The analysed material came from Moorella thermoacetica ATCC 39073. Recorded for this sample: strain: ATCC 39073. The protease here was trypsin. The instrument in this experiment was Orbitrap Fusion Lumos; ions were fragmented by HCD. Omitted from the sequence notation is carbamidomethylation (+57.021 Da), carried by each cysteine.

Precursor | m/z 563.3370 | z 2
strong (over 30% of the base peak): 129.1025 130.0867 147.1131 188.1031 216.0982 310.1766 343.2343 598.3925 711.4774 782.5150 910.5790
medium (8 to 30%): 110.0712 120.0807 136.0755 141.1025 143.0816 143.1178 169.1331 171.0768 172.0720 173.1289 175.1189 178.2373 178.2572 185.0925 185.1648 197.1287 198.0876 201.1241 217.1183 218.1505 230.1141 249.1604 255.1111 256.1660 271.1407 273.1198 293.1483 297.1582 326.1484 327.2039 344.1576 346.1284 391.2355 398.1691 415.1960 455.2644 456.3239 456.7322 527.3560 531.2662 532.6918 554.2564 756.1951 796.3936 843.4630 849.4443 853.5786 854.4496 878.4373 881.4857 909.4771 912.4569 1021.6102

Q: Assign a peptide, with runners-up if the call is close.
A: NTGAAIAALPVK
Reliability: 99%
Next best: none in contention

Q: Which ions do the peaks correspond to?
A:
  129.1025 y1-18
  130.0867 y1-17
  143.0816 internal-AA
  147.1131 y1
  169.1331 internal-PV-28
  188.1031 a2
  197.1287 internal-PV
  198.0876 b2-18
  216.0982 b2
  230.1141 internal-TGA
  255.1111 b3-18
  256.1660 internal-AAI
  273.1198 b3
  326.1484 b4-18
  327.2039 internal-AAIA
  343.2343 y3
  344.1576 b4
  398.1691 b5-17
  415.1960 b5
  456.3239 y4
  527.3560 y5
  598.3925 y6
  711.4774 y7
  782.5150 y8
  910.5790 y10

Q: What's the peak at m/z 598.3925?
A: That peak, m/z 598.3925, is y6: the last 6 residues (AALPVK), charge 1+.

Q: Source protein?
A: 2-C-methyl-D-erythritol 4-phosphate cytidylyltransferase (ispD, Q2RFM0), residues 126 to 137.

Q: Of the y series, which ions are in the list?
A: y1, y3, y4, y5, y6, y7, y8 and y10.

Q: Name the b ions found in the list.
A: b2, b3, b4 and b5.